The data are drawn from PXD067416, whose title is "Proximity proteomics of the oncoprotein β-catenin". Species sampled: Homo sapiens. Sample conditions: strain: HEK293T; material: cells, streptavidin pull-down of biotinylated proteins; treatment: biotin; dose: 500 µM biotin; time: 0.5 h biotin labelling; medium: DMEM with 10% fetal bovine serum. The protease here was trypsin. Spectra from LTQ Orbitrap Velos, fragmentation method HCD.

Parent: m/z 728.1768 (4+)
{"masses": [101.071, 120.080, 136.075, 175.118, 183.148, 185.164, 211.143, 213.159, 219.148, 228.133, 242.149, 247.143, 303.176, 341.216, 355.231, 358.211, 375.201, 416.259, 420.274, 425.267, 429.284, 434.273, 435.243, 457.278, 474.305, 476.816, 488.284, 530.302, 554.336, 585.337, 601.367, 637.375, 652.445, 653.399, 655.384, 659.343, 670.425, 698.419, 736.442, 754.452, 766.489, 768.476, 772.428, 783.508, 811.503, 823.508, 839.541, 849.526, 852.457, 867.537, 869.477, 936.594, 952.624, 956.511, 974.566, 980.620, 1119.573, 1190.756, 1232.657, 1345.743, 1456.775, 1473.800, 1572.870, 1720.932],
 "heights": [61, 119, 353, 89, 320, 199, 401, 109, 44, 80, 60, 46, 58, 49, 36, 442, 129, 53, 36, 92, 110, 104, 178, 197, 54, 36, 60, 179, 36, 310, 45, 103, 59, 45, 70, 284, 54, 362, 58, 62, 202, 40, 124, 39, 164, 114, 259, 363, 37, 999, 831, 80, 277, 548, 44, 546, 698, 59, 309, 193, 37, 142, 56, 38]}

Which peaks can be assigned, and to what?
175.118 = y1 +R, 303.176 = y2 +Q, 416.259 = y3 +I, 530.302 = y4 +N, 659.343 = y5 +E, 772.428 = y6 +I, 869.477 = y7 +P, 435.243 = y7++, 956.511 = y8 +S, 1119.573 = y9 +Y, 1232.657 = y10 +L, 1345.743 = y11 +L, 1473.800 = y12 +Q, 1572.870 = y13 +V, 213.159 = b2 +IV, 652.445 = b6, 766.489 = b7 +N, 867.537 = b8 +T, 434.273 = b8++, 980.620 = b9 +I, 1190.756 = b11 +PL, 852.457 = y7-NH3, 1456.775 = y12-NH3, 849.526 = b8-H2O, 425.267 = b8-H2O++, 185.164 = a2, 839.541 = a8, 952.624 = a9, 183.148 = int IP-CO, 211.143 = int IP, 219.148 = int FV-CO, 228.133 = int LN, 242.149 = int QL, 247.143 = int FV, 341.216 = int VQL, 355.231 = int QLL, 358.211 = int PLF, 375.201 = int FVQ, 457.278 = int PLFV, 488.284 = int LFVQ, 585.337 = int PLFVQ, 698.419 = int PLFVQL, 101.071 = imm(Q), 120.080 = imm(F), 136.075 = imm(Y)

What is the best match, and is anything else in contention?
IVIRGLNTIPLFVQLLYSPIENIQR
How sure: 0.99
Not ruled out: n/a